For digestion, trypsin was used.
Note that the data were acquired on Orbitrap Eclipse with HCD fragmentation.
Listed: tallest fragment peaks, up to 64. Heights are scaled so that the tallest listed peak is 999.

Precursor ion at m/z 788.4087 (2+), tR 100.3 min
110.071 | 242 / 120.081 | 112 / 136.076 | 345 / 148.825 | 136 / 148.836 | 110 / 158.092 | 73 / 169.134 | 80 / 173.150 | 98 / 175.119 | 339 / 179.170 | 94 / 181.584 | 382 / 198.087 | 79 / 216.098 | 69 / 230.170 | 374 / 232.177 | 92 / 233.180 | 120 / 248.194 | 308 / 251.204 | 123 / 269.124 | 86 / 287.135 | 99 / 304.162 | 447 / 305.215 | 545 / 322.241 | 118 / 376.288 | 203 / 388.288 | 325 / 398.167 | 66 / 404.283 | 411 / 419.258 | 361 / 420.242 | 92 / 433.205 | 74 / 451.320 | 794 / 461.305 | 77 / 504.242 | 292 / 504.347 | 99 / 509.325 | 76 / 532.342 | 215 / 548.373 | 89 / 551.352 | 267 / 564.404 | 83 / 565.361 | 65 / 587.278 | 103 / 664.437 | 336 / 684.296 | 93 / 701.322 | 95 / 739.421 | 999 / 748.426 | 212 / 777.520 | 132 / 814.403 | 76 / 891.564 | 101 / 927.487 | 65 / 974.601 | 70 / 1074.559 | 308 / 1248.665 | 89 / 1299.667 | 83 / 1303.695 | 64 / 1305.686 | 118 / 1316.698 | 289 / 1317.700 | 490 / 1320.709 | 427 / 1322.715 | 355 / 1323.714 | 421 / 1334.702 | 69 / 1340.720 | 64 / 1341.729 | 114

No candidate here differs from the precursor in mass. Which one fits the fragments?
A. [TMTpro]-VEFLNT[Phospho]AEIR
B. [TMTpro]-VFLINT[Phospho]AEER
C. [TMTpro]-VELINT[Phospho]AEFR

B

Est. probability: 0.99
Peak annotations:
120.08 Imm-F
158.09 y1-NH3
175.12 y1
287.14 y2-NH3
304.16 y2
305.22 whole tag
376.29 a1
404.28 b1
433.21 y3
504.24 y4
551.35 b2
587.28 y5-H3PO4
664.44 b3
701.32 y6-H3PO4
739.42 parent-H3PO4²⁺
777.52 b4
814.40 y7-H3PO4
891.56 b5
927.49 y8-H3PO4
974.60 b6-H3PO4
1074.56 y9-H3PO4